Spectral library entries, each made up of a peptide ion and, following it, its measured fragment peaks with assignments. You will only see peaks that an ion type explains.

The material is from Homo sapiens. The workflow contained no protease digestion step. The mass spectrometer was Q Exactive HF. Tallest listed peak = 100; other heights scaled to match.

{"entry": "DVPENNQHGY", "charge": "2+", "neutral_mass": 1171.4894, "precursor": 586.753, "MZ": [136.0762, 182.0821, 187.1086, 199.1089, 215.1036, 227.1036, 239.1034, 376.1632, 470.7021, 583.2497, 715.2834, 720.3058, 732.3090, 843.3453, 861.3514, 941.3773, 958.4051], "rel_int": [2.3, 1.0, 20.9, 4.3, 3.0, 4.1, 1.9, 3.7, 1.8, 2.8, 1.2, 10.1, 11.7, 1.3, 11.0, 10.3, 100.0], "assignment": ["Y immonium", "y1", "a2", "internal PE-CO", "b2", "internal PE", "y2", "y3", "y8-H2O++", "internal PENNQ", "y6-NH3", "internal PENNQH", "y6", "y7-H2O", "y7", "y8-NH3", "y8"]}
Confidence in the match: 99%

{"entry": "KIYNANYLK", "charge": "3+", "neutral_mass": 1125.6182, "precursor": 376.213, "MZ": [84.0814, 86.0971, 87.0559, 129.1026, 130.0866, 136.0759, 147.1130, 242.1862, 260.1970, 405.2478, 423.2608, 502.2659, 520.2773, 537.3017, 590.3289], "rel_int": [52.6, 100.0, 26.1, 52.2, 25.1, 61.4, 31.1, 10.9, 19.9, 10.2, 13.6, 13.8, 15.8, 13.0, 7.0], "assignment": ["K-NH3 immonium", "L/I immonium", "N immonium", "y1-H2O", "y1-NH3", "Y immonium", "y1", "b2", "y2", "b3", "y3", "b4-NH3", "y4-NH3", "y4", "b5"]}
Confidence in the match: 99%

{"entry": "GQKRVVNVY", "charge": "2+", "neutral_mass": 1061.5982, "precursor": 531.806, "MZ": [84.0449, 84.0815, 136.0759, 169.0606, 182.0815, 281.1498, 432.7554, 470.2826, 569.3500, 640.4216, 668.4185, 765.4326, 782.4648, 877.5214, 881.5344], "rel_int": [13.9, 79.8, 67.6, 16.0, 79.1, 23.6, 11.6, 11.7, 15.3, 19.6, 52.2, 29.0, 100.0, 22.2, 60.3], "assignment": ["Q-NH3 immonium", "K-NH3 immonium", "Y immonium", "b2-NH3", "y1", "y2", "b8-NH3++", "b4", "b5", "a6", "b6", "b7-NH3", "b7", "y7", "b8"]}
Confidence in the match: 99%

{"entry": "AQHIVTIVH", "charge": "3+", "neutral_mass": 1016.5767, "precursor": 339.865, "MZ": [72.0815, 74.0607, 86.0970, 110.0717, 156.0770, 187.1460, 215.1397, 237.1348, 255.1452, 266.1248, 319.1512, 337.1619, 368.2287, 422.2504, 450.2470, 469.2771, 568.3455, 663.4156, 681.4287], "rel_int": [49.6, 12.8, 82.0, 47.5, 100.0, 4.6, 8.8, 4.7, 35.2, 3.2, 5.1, 32.6, 6.8, 3.3, 13.8, 21.1, 5.2, 2.3, 4.2], "assignment": ["V immonium", "T immonium", "L/I immonium", "H immonium", "y1", "internal TI-CO", "internal TI", "y2-H2O", "y2", "internal QH", "b3-H2O", "b3", "y3", "a4", "b4", "y4", "y5", "y6-H2O", "y6"]}
Confidence in the match: 99%

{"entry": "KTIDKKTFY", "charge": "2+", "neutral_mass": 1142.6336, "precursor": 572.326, "MZ": [84.0814, 86.0970, 120.0811, 136.0759, 182.0817, 212.1398, 213.1242, 230.1505, 329.1507, 458.2632, 558.2952, 563.3248, 586.3588, 686.3901, 714.4546, 801.4174, 914.5016, 962.5694, 1015.5424], "rel_int": [100.0, 15.7, 16.0, 11.9, 15.0, 3.5, 3.7, 6.2, 9.4, 7.0, 8.8, 4.0, 10.6, 14.9, 6.0, 17.7, 16.9, 10.2, 7.7], "assignment": ["K-NH3 immonium", "L/I immonium", "F immonium", "Y immonium", "y1", "b2-H2O", "b2-NH3", "b2", "y2", "b4", "y4", "precursor-H2O++", "b5", "y5", "b6", "y6", "y7", "b8", "y8"]}
Confidence in the match: 99%